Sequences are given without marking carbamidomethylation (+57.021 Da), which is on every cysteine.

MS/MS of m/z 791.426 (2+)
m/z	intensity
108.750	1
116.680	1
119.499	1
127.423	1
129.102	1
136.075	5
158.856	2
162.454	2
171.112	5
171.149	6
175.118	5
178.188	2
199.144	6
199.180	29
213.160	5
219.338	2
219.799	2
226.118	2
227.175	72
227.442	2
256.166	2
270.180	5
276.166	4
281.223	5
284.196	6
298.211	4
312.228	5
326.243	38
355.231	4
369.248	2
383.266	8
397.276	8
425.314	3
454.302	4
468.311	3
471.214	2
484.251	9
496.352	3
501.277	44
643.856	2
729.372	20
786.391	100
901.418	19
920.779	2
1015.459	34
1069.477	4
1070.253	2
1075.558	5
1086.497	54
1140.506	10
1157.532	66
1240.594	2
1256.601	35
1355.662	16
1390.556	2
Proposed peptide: ILVVAANDGPMPQTR, probability 99%
Elemental formula: C68H116N20O21S | Intensity explained: 89% | Bonds covered: 11 of 14 | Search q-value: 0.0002 | Neutral mass: 1580.837 Da
Fragment annotation: 171.112: int VA, 171.149: int VV-CO, 175.118: y1, 199.144: int VV, 199.180: a2, 213.160: int LV, 226.118: int PQ, 227.175: b2, 270.180: int VVA, 276.166: y2, 312.228: int LVV, 326.243: b3, 383.266: int LVVA, 425.314: b4, 484.251: y4-NH3, 496.352: b5, 501.277: y4, 729.372: y6, 786.391: y7, 901.418: y8, 1015.459: y9, 1069.477: y10-NH3, 1086.497: y10, 1140.506: y11-NH3, 1157.532: y11, 1256.601: y12, 1355.662: y13

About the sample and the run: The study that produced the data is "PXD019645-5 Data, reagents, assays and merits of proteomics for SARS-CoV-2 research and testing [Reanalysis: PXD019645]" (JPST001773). The protease used was trypsin. Instrument for these spectra: Orbitrap Fusion Lumos.